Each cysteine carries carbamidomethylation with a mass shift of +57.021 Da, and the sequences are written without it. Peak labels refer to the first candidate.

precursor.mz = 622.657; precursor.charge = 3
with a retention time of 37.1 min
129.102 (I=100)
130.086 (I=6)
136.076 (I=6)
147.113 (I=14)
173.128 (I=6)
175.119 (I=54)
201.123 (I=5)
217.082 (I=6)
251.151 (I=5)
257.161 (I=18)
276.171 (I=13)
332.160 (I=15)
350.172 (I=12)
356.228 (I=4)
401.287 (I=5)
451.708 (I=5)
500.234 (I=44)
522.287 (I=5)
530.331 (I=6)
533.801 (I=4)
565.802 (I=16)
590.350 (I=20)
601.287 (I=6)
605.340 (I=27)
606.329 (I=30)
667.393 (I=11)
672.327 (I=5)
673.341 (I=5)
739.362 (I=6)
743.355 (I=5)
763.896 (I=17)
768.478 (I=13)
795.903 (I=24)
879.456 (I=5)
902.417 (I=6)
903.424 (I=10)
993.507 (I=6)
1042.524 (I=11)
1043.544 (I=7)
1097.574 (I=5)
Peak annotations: y1 = 175.119 | y3 = 401.287 | y4 = 530.331 | y5 = 667.393 | y11^2 = 739.362 | y12^2 = 795.903 | b2 = 276.171 | y10-NH3^2 = 673.341 | imm(Y) = 136.076
Proposed sequence: FKLDQKYEM[Oxidation]HELLR
Match probability: 0.90
Alternatives: -
Modified residues: oxidation on M9
Intensity explained: 23%
Bond coverage: 6 of 13
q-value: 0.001
Species: Homo sapiens
Neutral mass: 1864.949 Da
Stretches of unproven order: F1-K2, D4-M9

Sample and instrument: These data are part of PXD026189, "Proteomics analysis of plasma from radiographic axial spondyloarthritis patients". The sample under study is from Homo sapiens. Experimental condition: material: depleted plasma; time: baseline; treatment: none (pre-treatment); clinical group: axial spondyloarthritis, responder. Enzyme used for proteolysis: trypsin. Note that the instrument was Q Exactive HF.